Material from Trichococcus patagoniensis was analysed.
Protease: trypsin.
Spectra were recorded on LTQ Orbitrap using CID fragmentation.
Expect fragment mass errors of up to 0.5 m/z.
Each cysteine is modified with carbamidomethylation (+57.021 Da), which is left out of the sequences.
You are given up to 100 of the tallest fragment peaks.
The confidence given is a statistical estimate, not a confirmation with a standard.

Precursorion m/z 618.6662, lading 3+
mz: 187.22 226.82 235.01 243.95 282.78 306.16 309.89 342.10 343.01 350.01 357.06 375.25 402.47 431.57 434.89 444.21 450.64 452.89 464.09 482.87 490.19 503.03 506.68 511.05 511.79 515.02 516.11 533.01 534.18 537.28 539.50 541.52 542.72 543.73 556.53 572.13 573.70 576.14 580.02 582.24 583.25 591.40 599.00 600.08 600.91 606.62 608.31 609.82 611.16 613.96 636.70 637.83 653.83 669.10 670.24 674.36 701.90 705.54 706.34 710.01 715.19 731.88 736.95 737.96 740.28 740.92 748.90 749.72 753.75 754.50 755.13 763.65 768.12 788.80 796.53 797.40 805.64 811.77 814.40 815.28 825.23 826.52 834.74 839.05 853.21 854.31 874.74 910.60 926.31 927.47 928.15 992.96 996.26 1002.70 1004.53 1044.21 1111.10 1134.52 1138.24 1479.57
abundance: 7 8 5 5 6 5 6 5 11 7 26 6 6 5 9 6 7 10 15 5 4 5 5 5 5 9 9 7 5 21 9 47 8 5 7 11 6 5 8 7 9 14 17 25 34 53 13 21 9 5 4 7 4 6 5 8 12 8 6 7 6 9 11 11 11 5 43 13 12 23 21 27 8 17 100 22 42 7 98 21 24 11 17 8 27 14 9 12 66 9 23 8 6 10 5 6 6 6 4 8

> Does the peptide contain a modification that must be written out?
Yes, the peptide bears oxidation on M11.

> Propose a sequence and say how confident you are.
LITPFENITAM(ox)YSLPK
Confidence: very high

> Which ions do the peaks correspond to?
ion	m/z
y2	243.95
y3	357.06
y4	444.21
y7	825.23
y8	926.31
y8^2	464.09
y12^2	715.19
y13^2	763.65
y14^2	814.40
b5	572.13
b9^2	515.02
b13^2	748.90
b14^2	805.64
b10-18^2	541.52
b13-18	1479.57
b13-18^2	740.28
y8 13C	927.47

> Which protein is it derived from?
V/A-type H+-transporting ATPase subunit I (C8U37_101249, A0A2T5IRF8), residues 343 to 358.

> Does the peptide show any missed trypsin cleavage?
No missed cleavages.